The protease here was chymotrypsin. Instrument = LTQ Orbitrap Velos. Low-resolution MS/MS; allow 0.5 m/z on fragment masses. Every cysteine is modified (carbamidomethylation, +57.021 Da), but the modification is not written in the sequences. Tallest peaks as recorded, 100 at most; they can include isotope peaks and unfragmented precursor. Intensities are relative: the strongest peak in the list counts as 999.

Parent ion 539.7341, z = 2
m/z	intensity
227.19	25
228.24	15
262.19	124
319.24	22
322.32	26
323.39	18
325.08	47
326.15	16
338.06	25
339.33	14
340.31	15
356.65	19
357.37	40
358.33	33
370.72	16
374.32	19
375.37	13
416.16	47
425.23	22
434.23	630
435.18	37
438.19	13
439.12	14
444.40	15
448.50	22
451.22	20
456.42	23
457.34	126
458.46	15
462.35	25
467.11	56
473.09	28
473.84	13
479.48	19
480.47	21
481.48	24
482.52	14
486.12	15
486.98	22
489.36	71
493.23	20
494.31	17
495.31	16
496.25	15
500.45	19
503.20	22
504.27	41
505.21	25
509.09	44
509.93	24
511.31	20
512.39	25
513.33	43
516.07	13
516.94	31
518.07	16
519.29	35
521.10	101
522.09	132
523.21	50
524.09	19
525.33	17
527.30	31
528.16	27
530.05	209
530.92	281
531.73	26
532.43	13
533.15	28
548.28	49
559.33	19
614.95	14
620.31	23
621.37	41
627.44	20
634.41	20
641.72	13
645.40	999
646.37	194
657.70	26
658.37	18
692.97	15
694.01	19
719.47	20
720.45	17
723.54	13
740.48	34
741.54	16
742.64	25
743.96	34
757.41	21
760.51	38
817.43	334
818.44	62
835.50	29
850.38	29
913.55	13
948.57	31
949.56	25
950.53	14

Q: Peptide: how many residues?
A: The peptide has 9 residues.

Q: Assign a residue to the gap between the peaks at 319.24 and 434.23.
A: For a gap of 114.99, the match is aspartate (D), with residue mass 115.03.

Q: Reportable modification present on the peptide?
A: No modification to report.

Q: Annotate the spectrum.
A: 322.32 y2 +RF | 451.22 y3 +E | 548.28 y4 +P | 645.40 y5 +P | 760.51 y6 +D | 817.43 y7 +G | 262.19 b2 +TC | 319.24 b3 +G | 434.23 b4 +D | 757.41 b7 +PPE | 457.34 b8 2+ +R | 416.16 b4-H2O | 513.33 b5-H2O | 530.92 p-H2O 2+ | 435.18 b4 isotope | 646.37 y5 isotope | 818.44 y7 isotope

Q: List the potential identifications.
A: TCGDPPERF
How sure: high, 99%

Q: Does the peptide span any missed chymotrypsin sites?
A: No missed sites.

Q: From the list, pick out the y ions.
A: y2, y3, y4, y5, y6 and y7.